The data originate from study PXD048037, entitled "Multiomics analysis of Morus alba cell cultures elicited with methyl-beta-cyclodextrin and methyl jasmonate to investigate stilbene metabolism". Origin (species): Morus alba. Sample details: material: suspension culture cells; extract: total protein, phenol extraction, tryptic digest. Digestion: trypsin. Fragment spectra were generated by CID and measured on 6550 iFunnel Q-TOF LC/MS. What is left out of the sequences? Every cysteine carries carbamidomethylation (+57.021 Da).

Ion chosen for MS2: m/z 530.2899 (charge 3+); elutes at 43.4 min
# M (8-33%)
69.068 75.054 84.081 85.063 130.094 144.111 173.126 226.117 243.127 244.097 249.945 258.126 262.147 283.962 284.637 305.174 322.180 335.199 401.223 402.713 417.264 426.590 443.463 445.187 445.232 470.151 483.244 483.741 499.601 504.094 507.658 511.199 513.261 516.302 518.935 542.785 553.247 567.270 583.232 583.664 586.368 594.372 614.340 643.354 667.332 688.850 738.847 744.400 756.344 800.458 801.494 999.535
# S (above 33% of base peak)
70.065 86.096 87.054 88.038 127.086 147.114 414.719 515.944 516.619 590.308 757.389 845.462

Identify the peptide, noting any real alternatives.
FRLPENAK(carb)TDQVK
Confidence in the match: probable
Lower-ranked matches: none

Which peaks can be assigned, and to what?
147.114 y1
590.308 y5
417.264 b3
643.354 b5
322.180 b5++
757.389 b6
414.719 b7++
999.535 b8
744.400 y6-NH3
70.065 immonium P
84.081 immonium K-NH3
86.096 immonium L/I
87.054 immonium N
88.038 immonium D

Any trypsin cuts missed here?
No cut occurred after R2, so the count is 1.

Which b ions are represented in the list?
b3, b5, b6, b7 and b8.

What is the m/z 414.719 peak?
m/z 414.719 is b7++: the first 7 residues (FRLPENA), charge 2+.